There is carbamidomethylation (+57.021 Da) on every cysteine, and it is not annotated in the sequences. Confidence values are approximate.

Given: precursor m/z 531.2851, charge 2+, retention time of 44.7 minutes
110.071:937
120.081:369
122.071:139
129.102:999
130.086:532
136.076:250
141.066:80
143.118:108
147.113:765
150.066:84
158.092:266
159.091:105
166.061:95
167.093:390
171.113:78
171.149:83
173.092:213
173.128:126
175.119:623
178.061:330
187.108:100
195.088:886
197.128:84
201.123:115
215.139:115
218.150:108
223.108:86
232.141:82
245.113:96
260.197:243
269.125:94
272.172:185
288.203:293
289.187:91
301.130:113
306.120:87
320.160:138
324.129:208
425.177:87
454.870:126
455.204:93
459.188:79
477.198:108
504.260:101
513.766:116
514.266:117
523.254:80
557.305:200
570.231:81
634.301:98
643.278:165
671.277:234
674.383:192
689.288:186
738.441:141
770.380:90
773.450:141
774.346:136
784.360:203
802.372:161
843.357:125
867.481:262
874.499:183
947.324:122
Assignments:
- y1, 147.113
- y2, 260.197
- y6, 738.441
- y7, 867.481
- b2, 195.088
- b3, 324.129
- b4, 425.177
- b6, 689.288
- b7, 802.372
- y1-H2O, 129.102
- y1-NH3, 130.086
- b3-H2O, 306.120
- b5-H2O, 570.231
- b6-H2O, 671.277
- b7-H2O, 784.360
- a2, 167.093
- int TL-H2O, 197.128
- int TL, 215.139
- imm H, 110.071
- imm Y, 136.076
Top candidate: GHETYTLIK (99%)
Molecular formula: C48H76N12O15
Precursor mass error: +0.3 ppm
Explained intensity: 51%
Backbone bonds with an ion: 6 of 8
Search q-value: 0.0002

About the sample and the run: Cleavage enzyme: trypsin. These are HCD spectra acquired on Orbitrap Exploris 480.